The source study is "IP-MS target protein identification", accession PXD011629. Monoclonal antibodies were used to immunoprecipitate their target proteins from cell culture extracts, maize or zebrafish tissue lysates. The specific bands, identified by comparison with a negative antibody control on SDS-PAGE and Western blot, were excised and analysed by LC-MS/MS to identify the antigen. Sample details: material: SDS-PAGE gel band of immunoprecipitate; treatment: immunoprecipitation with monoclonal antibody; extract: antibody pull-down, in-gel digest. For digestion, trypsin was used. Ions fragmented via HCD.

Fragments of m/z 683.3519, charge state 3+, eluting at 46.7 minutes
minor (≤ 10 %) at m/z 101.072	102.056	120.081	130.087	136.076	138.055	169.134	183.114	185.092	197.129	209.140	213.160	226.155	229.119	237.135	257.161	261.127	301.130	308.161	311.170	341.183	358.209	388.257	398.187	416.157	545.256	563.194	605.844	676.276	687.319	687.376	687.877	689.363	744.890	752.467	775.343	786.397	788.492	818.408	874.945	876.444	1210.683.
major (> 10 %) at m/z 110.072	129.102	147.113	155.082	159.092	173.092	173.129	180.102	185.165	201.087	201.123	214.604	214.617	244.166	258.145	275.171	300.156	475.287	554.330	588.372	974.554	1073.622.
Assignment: AEVIM(ox)N(deam)YHVGETVLSLQK
Probability correct: 98%
Not ruled out: -
Mods: oxidation on M5 and deamidation on N6
Monoisotopic mass: 2047.0296 Da
Error: +2.1 ppm
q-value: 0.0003
Source protein: Splicing factor 3B subunit 3 (SF3B3, Q15393)
Protein positions: 1089-1106
Species: Homo sapiens
Observed mass: 2047.034 Da
Marked peaks: 201.087 [b2], 173.092 [a2], 974.554 [y9], 300.156 [b3], 129.102 [y1-H2O], 110.072 [Imm-H], 258.145 [y2-NH3], 147.113 [y1], 185.165 [internal VI-CO], 475.287 [y4], 1073.622 [y10], 588.372 [y5], 201.123 [internal TV], 173.129 [internal TV-CO], 275.171 [y2], 102.056 [Imm-E], 301.130 [internal YH], 1210.683 [y11], 130.087 [y1-NH3], 257.161 [y2-H2O], 818.408 [y14++], 213.160 [internal VI], 388.257 [y3], 136.076 [Imm-Y], 605.844 [y11++], 261.127 [internal IM(ox)], 874.945 [y15++], 788.492 [y7], 744.890 [y13++], 687.877 [y12++ isotope], 687.376 [y12++], 416.157 [internal N(deam)YH], 101.072 [Imm-Q], 183.114 [internal TV-H2O], 237.135 [internal HV], 563.194 [internal M(ox)N(deam)YH], 209.140 [internal HV-CO], 229.119 [internal EV]